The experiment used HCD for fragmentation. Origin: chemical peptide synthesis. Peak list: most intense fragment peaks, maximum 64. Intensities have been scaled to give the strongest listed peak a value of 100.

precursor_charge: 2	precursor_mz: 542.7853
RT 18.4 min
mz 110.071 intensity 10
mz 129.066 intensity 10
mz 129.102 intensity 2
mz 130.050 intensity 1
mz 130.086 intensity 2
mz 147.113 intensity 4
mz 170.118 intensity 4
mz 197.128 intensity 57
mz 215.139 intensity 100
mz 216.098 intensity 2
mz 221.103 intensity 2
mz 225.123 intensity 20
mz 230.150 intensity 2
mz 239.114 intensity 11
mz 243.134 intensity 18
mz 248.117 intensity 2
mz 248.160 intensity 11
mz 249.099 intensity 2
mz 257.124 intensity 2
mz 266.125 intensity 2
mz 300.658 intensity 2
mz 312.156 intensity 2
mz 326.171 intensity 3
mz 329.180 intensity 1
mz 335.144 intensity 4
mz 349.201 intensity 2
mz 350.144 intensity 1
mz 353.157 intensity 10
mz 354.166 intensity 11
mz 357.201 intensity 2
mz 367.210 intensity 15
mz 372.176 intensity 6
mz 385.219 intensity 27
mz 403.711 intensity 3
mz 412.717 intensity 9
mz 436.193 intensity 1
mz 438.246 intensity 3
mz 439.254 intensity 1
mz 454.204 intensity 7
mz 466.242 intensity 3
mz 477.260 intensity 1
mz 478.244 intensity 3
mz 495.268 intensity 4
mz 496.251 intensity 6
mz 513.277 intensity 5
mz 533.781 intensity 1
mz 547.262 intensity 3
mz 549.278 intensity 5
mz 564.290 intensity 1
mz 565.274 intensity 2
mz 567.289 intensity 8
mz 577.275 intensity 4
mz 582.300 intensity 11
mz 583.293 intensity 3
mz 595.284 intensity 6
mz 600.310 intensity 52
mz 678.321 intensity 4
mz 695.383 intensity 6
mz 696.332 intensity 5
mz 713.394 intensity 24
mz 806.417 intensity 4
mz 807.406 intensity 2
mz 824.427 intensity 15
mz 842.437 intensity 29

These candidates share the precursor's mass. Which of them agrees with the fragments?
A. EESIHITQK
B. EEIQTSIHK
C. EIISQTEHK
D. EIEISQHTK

D fits best. Count the b and y ions that match: 1 for A, 4 for B, 3 for C and 11 for D.

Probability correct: 99%
Peak assignments:
ion	m/z
a2	215.139
y5	600.310
y7	842.437
y3	385.219
y6	713.394
b2-H2O	225.123
b2	243.134
y3-H2O	367.210
y7-H2O	824.427
internal HT	239.114
b3-H2O	354.166
y2	248.160
y5-H2O	582.300
Imm-H	110.071
internal SQH	353.157
y7-H2O^2+	412.717
internal SQHT	454.204
b3	372.176
y6-H2O	695.383
y4-NH3	496.251
y4	513.277
y4-H2O	495.268
internal SQH-H2O	335.144
y1	147.113
internal ISQH	466.242
y2-H2O	230.150
y1-H2O	129.102
y5^2+	300.658
y6^2+	357.201
y1-NH3	130.086
internal QH	266.125
internal SQ	216.098
internal HT-H2O	221.103
p-H2O^2+	533.781
internal ISQ	329.180